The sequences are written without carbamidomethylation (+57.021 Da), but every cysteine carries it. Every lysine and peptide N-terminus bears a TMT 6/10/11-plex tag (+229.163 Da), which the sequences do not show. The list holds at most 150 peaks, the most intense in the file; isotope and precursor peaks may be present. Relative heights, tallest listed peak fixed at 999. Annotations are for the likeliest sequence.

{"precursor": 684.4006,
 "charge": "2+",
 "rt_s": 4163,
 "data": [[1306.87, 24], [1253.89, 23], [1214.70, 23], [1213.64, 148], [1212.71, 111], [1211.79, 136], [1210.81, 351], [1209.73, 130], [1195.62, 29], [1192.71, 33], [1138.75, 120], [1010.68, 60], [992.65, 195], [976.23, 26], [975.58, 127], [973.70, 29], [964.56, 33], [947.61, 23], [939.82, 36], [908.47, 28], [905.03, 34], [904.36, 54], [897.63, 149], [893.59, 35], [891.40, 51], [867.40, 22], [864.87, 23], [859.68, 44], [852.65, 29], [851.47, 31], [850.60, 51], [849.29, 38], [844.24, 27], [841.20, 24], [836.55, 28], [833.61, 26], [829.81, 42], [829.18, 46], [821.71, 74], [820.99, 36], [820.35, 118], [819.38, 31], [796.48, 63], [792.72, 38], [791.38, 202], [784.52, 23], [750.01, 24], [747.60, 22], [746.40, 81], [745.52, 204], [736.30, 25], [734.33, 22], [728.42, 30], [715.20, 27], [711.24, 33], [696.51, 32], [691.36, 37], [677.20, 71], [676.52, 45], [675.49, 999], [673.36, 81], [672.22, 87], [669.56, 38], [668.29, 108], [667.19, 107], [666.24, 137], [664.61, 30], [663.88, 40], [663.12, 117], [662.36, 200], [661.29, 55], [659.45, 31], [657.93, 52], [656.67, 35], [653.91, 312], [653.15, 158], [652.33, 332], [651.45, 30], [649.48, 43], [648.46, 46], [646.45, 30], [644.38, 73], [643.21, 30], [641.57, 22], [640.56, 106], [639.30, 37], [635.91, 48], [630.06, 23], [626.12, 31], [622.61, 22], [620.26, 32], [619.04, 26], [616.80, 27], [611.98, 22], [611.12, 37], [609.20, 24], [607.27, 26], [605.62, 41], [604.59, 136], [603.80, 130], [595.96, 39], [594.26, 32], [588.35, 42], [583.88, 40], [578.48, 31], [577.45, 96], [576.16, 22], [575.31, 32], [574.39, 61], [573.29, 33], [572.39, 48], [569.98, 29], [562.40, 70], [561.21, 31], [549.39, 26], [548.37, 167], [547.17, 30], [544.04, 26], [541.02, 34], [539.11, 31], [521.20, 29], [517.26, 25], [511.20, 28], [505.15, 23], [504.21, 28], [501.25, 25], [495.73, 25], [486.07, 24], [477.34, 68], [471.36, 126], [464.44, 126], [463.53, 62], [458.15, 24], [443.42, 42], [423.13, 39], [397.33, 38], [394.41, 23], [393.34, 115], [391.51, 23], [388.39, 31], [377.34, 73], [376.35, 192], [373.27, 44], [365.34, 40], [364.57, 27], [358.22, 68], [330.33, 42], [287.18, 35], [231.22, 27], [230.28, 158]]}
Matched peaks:
376.35 → y1 +K
477.34 → y2 +T
548.37 → y3 +A
662.36 → y4 +N
791.38 → y5 +E
975.58 → y7 +AI
393.34 → b1 +Y
464.44 → b2 +A
577.45 → b3 +I
820.35 → b5 +EN
891.40 → b6 +A
992.65 → b7 +T
644.38 → y4-H2O
365.34 → a1
675.49 → precursor-H2O++
394.41 → b1 M+1
578.48 → b3 M+1
Ranking:
1. YAIENATK [99%]
PTMs: only the fixed ones; Chemical formula: C56[13C]8H104N12[15N]2O18; Cleavages seen: 7 of 7; Taxon: Paratrimastix pyriformis; Observed mass: 1366.787 Da

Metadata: Sample: Paratrimastix pyriformis. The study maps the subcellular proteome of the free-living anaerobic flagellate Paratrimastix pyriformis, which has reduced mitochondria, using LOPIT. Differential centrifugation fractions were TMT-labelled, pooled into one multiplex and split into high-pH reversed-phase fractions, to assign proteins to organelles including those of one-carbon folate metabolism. Sample conditions: material: cells; tmt channels: differential centrifugation subcellular fractions (LOPIT). The digest was prepared with trypsin. Note that the data were acquired on Orbitrap Fusion with CID fragmentation. Fragment m/z values are accurate only to about 0.5.